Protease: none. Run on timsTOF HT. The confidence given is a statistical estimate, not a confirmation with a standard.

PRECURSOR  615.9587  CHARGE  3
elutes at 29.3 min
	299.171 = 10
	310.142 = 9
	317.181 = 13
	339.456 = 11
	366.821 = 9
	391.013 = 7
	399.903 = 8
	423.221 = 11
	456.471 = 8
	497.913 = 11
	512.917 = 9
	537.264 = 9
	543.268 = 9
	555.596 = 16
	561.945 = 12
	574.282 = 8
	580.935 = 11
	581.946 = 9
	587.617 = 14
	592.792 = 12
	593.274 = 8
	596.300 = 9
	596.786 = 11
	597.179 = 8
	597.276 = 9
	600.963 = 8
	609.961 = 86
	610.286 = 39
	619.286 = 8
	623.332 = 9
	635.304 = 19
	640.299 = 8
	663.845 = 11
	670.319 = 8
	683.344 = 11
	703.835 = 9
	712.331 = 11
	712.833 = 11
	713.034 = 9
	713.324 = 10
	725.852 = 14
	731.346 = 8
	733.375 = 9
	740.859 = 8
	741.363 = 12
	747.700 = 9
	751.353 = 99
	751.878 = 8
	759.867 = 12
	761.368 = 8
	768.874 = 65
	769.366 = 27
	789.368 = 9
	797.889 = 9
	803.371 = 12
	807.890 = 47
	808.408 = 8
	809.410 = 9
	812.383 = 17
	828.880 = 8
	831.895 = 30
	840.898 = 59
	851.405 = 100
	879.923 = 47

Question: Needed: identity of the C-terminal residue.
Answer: Phenylalanine, symbol F.

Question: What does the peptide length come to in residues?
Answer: It contains 17 residues.

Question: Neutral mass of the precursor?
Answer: 1844.854 Da. Working: subtract the proton mass 1.00728 from the m/z, then multiply by 3.

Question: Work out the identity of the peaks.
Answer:
m/z 310.14: y3
m/z 423.22: y4
m/z 597.28: b11-H2O^2+
m/z 609.96: prec-H2O^3+
m/z 610.29: prec-NH3^3+
m/z 635.30: y6
m/z 712.33: b13^2+
m/z 712.83: b13^2+ M+1
m/z 751.35: y13^2+
m/z 759.87: b14-H2O^2+
m/z 761.37: a8
m/z 768.87: b14^2+
m/z 789.37: b8
m/z 803.37: b15-H2O^2+
m/z 807.89: y14^2+
m/z 812.38: b15^2+
m/z 831.90: b16-H2O^2+
m/z 840.90: b16^2+
m/z 851.41: y15^2+
m/z 879.92: y16^2+

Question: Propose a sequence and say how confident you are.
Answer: SGSLDELSERHPDLSGF
Estimated confidence: 0.99
Other possibilities: none close

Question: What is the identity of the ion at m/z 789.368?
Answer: Peak m/z 789.368 -> b8: the first 8 residues (SGSLDELS), charge 1+.

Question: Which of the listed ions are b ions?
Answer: b8, b13, b14, b15 and b16.